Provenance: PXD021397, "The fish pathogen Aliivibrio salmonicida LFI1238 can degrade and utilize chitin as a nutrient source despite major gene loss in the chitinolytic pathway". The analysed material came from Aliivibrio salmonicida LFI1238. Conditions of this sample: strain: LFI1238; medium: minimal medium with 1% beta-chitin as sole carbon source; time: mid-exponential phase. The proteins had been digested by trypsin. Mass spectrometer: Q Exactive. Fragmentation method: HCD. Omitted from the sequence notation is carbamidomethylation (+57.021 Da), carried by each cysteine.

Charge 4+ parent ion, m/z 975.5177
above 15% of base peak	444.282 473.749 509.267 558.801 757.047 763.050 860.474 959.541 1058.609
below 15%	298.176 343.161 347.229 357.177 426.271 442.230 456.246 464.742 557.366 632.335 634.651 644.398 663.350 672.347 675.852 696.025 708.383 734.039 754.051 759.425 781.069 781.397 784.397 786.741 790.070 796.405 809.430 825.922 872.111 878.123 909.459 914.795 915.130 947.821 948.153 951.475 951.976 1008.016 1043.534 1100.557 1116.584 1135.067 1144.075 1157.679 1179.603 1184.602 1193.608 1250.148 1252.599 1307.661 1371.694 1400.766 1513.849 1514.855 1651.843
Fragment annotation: y3 +LSK (347.229); y4 +P (444.282); y5 +I (557.366); y6 +S (644.398); y7 +D (759.425); y8 +T (860.474); y9 +V (959.541); y10 +V (1058.609); y11 +V (1157.679); y13 +DQ (1400.766); y14 +I (1513.849); b6 (708.383); b7 +T (809.430); b8(2+) +H (473.749); b9(2+) +A (509.267); b10(2+) +V (558.801); b11(2+) +F (632.335); b12(2+) +S (675.852); b16(2+) (825.922); b18(2+) +HN (951.475); b18(3+) (634.651); b19(2+) +I (1008.016); b19(3+) (672.347); b20(2+) +A (1043.534); b20(3+) (696.025); b21(2+) +N (1100.557); b21(3+) (734.039); b22(2+) +S (1144.075); b22(3+) (763.050); b23(2+) +V (1193.608); b24(2+) +I (1250.148); b25(2+) +D (1307.661); b25(3+) (872.111); b26(2+) +Q (1371.694); b26(3+) (914.795); b27(3+) +V (947.821); y4-18 (426.271); b8-18(2+) (464.742); b15-18(2+) (781.397); b22-18(2+) (1135.067); b23-18(2+) (1184.602); internal SIP (298.176); internal DQV (343.161); internal IDQ (357.177); internal DQVV (442.230); internal VIDQ (456.246); b26(3+) M+1 (915.130); b27(3+) M+1 (948.153); b18(2+) M+1 (951.976); y14 M+1 (1514.855)
Peptide: RVFAYATHAVFSGTAAHNIANSVIDQVVVTDSIPLSK (prob. 99%)
PTMs: none
Molecular formula: C175H276N48O53
Theoretical neutral mass: 3898.0377 Da
Precursor mass error: +1.0 ppm
Protein match: Ribose-phosphate pyrophosphokinase (prs, B6EHH1)
Location: 260-296
Species: Aliivibrio salmonicida
Observed mass: 3898.042 Da
Residues the ladder does not order: R1-A6, G13-A16, H17-N18, L35-K37